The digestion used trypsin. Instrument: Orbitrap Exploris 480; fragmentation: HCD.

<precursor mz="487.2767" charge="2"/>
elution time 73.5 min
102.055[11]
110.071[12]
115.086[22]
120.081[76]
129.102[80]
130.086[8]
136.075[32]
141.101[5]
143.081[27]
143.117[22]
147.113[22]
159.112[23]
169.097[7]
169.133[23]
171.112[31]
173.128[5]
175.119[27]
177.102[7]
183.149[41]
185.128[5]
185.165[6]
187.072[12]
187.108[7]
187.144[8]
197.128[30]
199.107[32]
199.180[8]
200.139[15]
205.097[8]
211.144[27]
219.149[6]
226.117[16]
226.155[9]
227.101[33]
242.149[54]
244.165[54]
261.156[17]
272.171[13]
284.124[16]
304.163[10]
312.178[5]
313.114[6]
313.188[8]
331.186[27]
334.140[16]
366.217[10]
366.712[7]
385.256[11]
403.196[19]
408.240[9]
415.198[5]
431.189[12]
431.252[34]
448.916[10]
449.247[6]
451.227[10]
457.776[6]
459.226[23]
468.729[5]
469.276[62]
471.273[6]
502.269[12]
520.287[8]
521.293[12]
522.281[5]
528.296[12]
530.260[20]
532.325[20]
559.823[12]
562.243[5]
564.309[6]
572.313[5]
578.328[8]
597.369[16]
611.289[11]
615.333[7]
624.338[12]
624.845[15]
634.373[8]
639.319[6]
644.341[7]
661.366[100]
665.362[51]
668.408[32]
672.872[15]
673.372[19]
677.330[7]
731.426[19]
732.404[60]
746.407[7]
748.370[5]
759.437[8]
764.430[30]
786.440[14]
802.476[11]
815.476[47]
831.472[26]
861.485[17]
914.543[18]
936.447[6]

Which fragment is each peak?
102.055  imm E
115.086  a2
120.081  imm F
143.081  b2
175.119  y1
242.149  b3
304.163  y2
313.188  b4
331.186  y5++
366.712  y6++
451.227  y3
564.309  y4
644.341  y5-NH3
661.366  y5
732.404  y6
831.472  y7

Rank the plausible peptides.
* AAVAPLFER | almost certain, 99%

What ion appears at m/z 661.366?
mz=661.366; ion=y5; description=the last 5 residues (PLFER), charge 1+